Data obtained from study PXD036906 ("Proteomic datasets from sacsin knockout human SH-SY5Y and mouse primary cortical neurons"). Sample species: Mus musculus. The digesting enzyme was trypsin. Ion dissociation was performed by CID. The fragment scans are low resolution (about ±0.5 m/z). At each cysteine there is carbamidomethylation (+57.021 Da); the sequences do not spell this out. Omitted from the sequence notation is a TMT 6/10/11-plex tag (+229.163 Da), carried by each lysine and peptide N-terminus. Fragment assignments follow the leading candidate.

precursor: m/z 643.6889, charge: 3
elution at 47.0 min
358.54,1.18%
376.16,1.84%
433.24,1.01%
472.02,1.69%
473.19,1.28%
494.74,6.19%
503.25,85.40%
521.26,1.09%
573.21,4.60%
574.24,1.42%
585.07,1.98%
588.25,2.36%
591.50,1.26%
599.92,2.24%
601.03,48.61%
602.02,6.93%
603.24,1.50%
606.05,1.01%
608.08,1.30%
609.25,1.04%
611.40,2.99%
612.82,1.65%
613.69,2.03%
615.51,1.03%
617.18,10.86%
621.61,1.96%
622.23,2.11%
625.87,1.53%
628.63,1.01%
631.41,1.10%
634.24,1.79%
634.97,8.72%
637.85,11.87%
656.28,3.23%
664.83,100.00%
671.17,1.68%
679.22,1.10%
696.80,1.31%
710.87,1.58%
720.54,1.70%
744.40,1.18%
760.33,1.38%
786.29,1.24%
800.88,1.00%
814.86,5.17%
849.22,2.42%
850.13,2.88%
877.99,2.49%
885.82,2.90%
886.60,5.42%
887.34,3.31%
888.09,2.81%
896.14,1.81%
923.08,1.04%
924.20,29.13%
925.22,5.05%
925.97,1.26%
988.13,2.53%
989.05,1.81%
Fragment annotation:
- y10++, 503.25
- y13++ +PPE, 664.83
- y17++, 814.86
- b5, 601.03
- b8 +PPE, 924.20
- b17++, 877.99
- b5 isotope, 602.02
- b8 isotope, 925.22
Possible sequences:
1) AGGGEPPEPGGRPVLGPR - fairly high, 90%
Mass error: +0.9 ppm; Bonds covered: 4 of 17; Stretches of unproven order: G2-E5, P6-E8, P9-P17